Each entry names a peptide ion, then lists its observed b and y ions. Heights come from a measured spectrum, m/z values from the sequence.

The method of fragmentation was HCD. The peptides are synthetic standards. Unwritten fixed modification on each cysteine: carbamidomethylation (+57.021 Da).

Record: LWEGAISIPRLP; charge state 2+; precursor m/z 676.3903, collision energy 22
116.071	4	y(1)
229.155	3	y(2)
300.171	46	b(2)
385.256	3	y(3)
429.213	18	b(3)
482.309	100	y(4)
486.235	4	b(4)
526.809	6	y(10) 2+
557.272	27	b(5)
562.317	4	b(10) 2+
595.393	20	y(5)
618.859	14	b(11) 2+
619.848	8	y(11) 2+
670.356	35	b(6)
682.425	84	y(6)
757.388	13	b(7)
795.509	42	y(7)
866.546	7	y(8)
870.472	15	b(8)
923.567	37	y(9)
1052.610	52	y(10)
1123.626	1	b(10)
1236.710	4	b(11)

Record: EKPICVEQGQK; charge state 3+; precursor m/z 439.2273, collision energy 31
147.113	39	y(1)
230.629	2	y(4) 2+
258.145	29	b(2)
275.171	13	y(2)
332.193	53	y(3)
424.700	3	y(7) 2+
460.251	49	y(4)
529.769	4	y(9) 2+
589.294	100	y(5)
628.312	17	b(5)
688.362	57	y(6)
727.381	4	b(6)
848.393	14	y(7)

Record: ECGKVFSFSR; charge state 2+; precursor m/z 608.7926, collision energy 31
175.119	12	y(1)
262.151	8	y(2)
290.081	15	b(2)
347.102	3	b(3)
409.219	9	y(3)
435.745	4	y(7) 2+
464.256	9	y(8) 2+
475.197	2	b(4)
496.251	33	y(4)
544.271	32	y(9) 2+
574.265	8	b(5)
643.320	100	y(5)
721.334	2	b(6)
742.388	91	y(6)
870.483	11	y(7)
927.505	54	y(8)
955.434	1	b(8)
1087.535	2	y(9)